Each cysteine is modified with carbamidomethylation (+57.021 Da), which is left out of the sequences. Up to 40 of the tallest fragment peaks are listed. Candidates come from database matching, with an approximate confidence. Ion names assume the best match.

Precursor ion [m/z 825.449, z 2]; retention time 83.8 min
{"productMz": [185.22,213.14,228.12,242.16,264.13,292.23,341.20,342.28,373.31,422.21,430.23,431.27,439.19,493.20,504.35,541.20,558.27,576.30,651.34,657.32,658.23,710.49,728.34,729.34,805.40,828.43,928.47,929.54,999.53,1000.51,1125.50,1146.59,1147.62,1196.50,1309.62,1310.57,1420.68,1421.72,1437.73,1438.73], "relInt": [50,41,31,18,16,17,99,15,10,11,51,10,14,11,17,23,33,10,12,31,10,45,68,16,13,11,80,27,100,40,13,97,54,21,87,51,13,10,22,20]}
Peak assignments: a(2) = 185.22, b(2) = 213.14, b(3) = 341.20, y(3) = 373.31, y(4) = 430.23, y(4) 13C = 431.27, b(4) = 504.35, y(5)-NH3 = 541.20, y(5) = 558.27, b(5) = 651.34, y(6) = 657.32, y(6) 13C = 658.23, y(7) = 728.34, y(7) 13C = 729.34, b(7)-H2O = 805.40, y(9) = 928.47, y(9) 13C = 929.54, y(10) = 999.53, y(10) 13C = 1000.51, y(11) = 1146.59, y(11) 13C = 1147.62, y(12) = 1309.62, y(12) 13C = 1310.57, y(13)-NH3 = 1420.68, y(13)-NH3 13C = 1421.72, y(13) = 1437.73, y(13) 13C = 1438.73
Putative IDs:
- VIQYFATVAVQGPEK [0.99]
Intensity explained: 82% | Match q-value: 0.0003

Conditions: organism=Danio rerio. Sample details: material: extracellular vesicles. Cleaved with trypsin. Acquired on LTQ Orbitrap with HCD. Expect fragment mass errors of up to 0.5 m/z.